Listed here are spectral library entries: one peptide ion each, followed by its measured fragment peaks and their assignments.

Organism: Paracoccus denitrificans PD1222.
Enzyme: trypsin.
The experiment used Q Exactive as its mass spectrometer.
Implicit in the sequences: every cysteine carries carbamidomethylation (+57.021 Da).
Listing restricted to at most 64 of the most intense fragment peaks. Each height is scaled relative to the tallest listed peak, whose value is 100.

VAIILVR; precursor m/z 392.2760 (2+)
684.477   20 (y6+)
613.440   37 (y5+)
500.356   44 (y4+)
387.271   27 (y3+)
375.153   6
372.209   1
370.246   1 (y3-NH3+)
343.192   1
340.259   1 (int IIL)
298.216   1
284.198   6 (b3+)
274.187   7 (y2+)
257.161   6 (y2-NH3+)
246.096   17
245.092   11
239.176   2
227.176   9 (int II)
219.113   1
216.084   1
212.101   1
205.098   1
201.123   1
199.180   13 (int II-CO)
185.165   1
185.128   4 (int AI)
175.119   22 (y1+)
175.105   1
171.113   36 (b2+)
170.060   5
167.034   3
159.092   18
158.093   3 (y1-NH3+)
157.134   6 (int AI-CO)
157.109   1 (y1-H2O+)
155.118   1
149.024   16
147.113   1
143.118   44 (a2+)
136.076   1
132.080   2
130.066   7
129.102   2
120.081   5
115.050   1
112.087   1 (imm R-NH3)
110.072   1
86.097   82 (imm L/I)
84.081   1
72.082   100 (imm V)
71.086   2
70.066   9
69.071   2
57.071   4
55.055   5
Probability: 90%
Not ruled out: VALLLVR (prob. 10%)

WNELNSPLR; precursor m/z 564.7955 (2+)
943.494   8
942.502   25 (y8+)
901.452   14
851.354   7
828.459   28 (y7+)
764.394   20
702.386   13
699.417   21 (y6+)
651.313   19
645.374   3
605.323   4
586.332   31 (y5+)
569.312   4
472.291   14 (y4+)
451.230   29
430.172   3 (b3+)
414.270   8
413.145   13 (b3-NH3+)
396.118   9
385.256   11 (y3+)
385.150   7
364.234   12
352.151   8
334.139   14
301.130   10 (b2+)
300.155   4
284.103   23 (b2-NH3+)
251.149   14
249.159   8
243.134   8
235.120   4
229.119   8
223.155   13
214.098   12
213.160   31
201.124   11
199.181   13
197.129   4
187.087   8
187.072   3
185.165   38
175.119   30 (y1+)
173.128   10
170.060   33
166.086   33
166.062   4
159.092   75 (imm W)
159.078   4
158.093   4 (y1-NH3+)
147.113   9
136.076   36
132.081   8
130.065   12
129.103   8
120.081   31
112.087   4 (imm R-NH3)
110.072   50
104.053   8
102.055   14 (imm E)
87.056   3 (imm N)
86.097   100 (imm L/I)
86.092   4
84.082   7
84.045   13 (imm E-H2O)
Probability: 99%